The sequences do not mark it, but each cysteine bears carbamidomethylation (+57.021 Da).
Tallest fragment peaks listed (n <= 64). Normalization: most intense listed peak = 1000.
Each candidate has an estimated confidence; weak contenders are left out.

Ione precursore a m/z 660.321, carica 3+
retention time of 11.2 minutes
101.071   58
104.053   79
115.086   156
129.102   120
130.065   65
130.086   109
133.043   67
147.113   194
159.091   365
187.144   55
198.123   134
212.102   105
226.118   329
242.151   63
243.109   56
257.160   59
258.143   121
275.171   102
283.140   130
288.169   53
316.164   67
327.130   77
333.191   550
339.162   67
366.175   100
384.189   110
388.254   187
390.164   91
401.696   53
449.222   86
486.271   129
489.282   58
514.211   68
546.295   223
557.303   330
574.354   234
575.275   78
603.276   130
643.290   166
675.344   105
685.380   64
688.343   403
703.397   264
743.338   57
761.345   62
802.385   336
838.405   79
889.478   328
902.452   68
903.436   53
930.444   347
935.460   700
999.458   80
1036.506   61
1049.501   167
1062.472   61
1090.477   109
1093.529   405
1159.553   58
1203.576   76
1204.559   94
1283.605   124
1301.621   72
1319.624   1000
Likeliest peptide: SRLEAMNQCWESVLQK (high, 99%)
Monoisotopic mass: 1977.9401 Da
Precursor neutral mass: 1977.941 Da
Residues the ladder does not order: S1-E4, S12-V13
Annotation: 147.113 = y1, 275.171 = y2, 388.254 = y3, 574.354 = y5, 703.397 = y6, 889.478 = y7, 1049.501 = y8, 486.271 = b4, 557.303 = b5, 688.343 = b6, 802.385 = b7, 401.696 = b7^2, 930.444 = b8, 1090.477 = b9, 129.102 = y1-H2O, 130.086 = y1-NH3, 257.160 = y2-H2O, 258.143 = y2-NH3, 685.380 = y6-H2O, 1159.553 = y9-H2O, 902.452 = a8, 101.071 = Imm-Q, 104.053 = Imm-M, 133.043 = Imm-C(cam), 159.091 = Imm-W

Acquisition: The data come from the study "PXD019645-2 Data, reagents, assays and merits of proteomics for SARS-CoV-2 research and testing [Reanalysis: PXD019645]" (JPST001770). The study provides deep-scale proteomes of cell lines used in SARS-CoV-2 research (Calu-3, Caco-2, ACE2-transfected A549 and Vero E6) and follows proteome changes in Vero E6 cells on viral infection. It also builds spectral libraries for DIA and PRM assays of SARS-CoV-2 proteins. Proteolytic enzyme: trypsin. Tandem mass spectra were obtained on Orbitrap Fusion Lumos.